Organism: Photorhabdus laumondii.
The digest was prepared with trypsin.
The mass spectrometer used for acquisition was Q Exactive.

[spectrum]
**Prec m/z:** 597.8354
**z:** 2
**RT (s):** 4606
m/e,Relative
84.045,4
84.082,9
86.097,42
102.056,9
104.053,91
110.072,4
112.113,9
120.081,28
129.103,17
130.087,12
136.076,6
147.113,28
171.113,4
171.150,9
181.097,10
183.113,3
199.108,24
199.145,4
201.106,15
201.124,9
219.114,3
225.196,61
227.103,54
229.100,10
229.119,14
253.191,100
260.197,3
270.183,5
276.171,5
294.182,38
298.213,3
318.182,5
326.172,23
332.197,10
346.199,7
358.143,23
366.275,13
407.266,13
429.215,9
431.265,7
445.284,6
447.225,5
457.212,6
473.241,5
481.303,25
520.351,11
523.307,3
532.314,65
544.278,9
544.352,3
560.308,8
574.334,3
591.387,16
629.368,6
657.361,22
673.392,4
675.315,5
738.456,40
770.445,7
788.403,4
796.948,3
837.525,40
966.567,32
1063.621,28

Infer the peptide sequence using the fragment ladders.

Precursor neutral mass is 1193.656 Da (m/z 597.8354, charge state 2+).

y series, reading in from the C-terminus, initial value water plus a proton (19.018):
y1 147.113: +128.095 = K
y2 294.182: +147.069 = F
y3 407.266: +113.084 = L/I
y4 520.351: +113.085 = L/I
y5 591.387: +71.036 = A
y6 738.456: +147.069 = F
y7 837.525: +99.069 = V
y8 966.567: +129.042 = E
y9 1063.621: +97.054 = P
Step from the last y ion to MH+: 131.04 = M

b ions in order from the N-terminus, measured from a proton (1.007):
b2 229.100: +228.093 = a gap that fits D + L/I, or E + V, or M + P, or N + N (order open)
b3 358.143: +129.043 = E
b4 457.212: +99.069 = V
b6 675.315: +218.103 = a gap that fits A + F (order open)
b7 788.403: +113.088 = L/I
What remains between the final b ion and the whole peptide (MH+, less water)? 388.25 = a gap (residues unknown)

Peptide match MPEVFALIFK; calc. mass 1193.652 Da. The mass differences alone cannot distinguish L from I.

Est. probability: 0.99
Peak annotations:
m/z 84.05: E-H2O immonium
m/z 84.08: K-NH3 immonium
m/z 86.10: L/I immonium
m/z 102.06: E immonium
m/z 104.05: M immonium
m/z 120.08: F immonium
m/z 129.10: y1-H2O
m/z 130.09: y1-NH3
m/z 147.11: y1
m/z 199.11: int. PE-CO
m/z 201.11: a2
m/z 201.12: int. EV-CO
m/z 219.11: int. FA
m/z 227.10: int. PE
m/z 229.10: b2
m/z 229.12: int. EV
m/z 276.17: y2-H2O
m/z 294.18: y2
m/z 298.21: int. ALI
m/z 318.18: int. VFA
m/z 326.17: int. PEV
m/z 332.20: int. FAL
m/z 358.14: b3
m/z 407.27: y3
m/z 429.22: a4
m/z 431.27: int. VFAL
m/z 445.28: int. FALI
m/z 447.23: int. EVFA
m/z 457.21: b4
m/z 473.24: int. PEVF
m/z 520.35: y4
m/z 523.31: y9-H2O++
m/z 532.31: y9++
m/z 544.28: int. PEVFA
m/z 591.39: y5
m/z 657.36: int. PEVFAL
m/z 675.32: b6
m/z 738.46: y6
m/z 788.40: b7
m/z 837.53: y7
m/z 966.57: y8
m/z 1063.62: y9